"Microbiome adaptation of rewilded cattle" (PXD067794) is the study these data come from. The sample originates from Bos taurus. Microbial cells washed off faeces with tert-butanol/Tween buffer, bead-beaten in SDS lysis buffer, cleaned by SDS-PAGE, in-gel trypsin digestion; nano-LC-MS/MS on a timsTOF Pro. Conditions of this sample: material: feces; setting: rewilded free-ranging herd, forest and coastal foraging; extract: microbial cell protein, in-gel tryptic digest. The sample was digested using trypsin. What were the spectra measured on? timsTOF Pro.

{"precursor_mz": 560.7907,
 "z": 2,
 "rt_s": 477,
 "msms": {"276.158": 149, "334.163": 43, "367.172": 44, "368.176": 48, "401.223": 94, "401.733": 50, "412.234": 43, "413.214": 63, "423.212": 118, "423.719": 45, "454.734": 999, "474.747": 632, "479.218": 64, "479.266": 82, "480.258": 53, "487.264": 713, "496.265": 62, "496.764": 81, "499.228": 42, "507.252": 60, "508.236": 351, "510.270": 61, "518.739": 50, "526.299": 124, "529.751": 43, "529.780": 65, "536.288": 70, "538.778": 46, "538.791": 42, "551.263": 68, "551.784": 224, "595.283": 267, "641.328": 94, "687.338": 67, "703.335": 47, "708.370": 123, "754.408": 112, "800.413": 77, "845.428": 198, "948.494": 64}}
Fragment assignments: none made
Hits: no peptide assigned
Precursor neutral mass: 1119.567 Da